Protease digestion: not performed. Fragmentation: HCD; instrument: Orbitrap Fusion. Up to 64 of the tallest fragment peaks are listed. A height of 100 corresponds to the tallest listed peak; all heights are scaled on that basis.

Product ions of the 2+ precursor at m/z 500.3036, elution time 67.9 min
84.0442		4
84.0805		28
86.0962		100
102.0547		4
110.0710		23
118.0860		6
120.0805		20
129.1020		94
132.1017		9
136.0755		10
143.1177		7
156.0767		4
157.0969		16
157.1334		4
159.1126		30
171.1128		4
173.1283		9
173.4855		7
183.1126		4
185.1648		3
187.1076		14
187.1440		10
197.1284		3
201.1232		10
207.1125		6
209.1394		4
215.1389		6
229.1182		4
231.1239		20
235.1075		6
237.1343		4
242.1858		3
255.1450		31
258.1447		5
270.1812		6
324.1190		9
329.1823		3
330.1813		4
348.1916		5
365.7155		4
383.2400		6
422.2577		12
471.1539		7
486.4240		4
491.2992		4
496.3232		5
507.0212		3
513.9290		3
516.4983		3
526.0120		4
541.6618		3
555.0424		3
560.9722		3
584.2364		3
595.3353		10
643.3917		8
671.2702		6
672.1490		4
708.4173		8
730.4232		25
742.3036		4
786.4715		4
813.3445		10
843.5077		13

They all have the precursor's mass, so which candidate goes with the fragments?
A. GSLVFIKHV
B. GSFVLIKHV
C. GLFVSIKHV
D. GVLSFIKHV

The answer is GVLSFIKHV, option D. Count the b and y ions that match: 6 for A, 4 for B, 5 for C and 11 for D.

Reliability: secure
Identified fragments:
imm(K-17)	84.08
imm(L/I)	86.10
imm(H)	110.07
y1	118.09
imm(F)	120.08
a2	129.10
b2	157.10
int(LS-28)	173.13
int(LS-18)	183.11
int(LS)	201.12
int(SF-28)	207.11
int(SF)	235.11
y2-18	237.13
a3	242.19
y2	255.15
b3	270.18
int(LSF-18)	330.18
int(LSF)	348.19
y6^2	365.72
y3	383.24
y7^2	422.26
precursor-18^2	491.30
y4	496.32
y5	643.39
y6	730.42
y7	843.51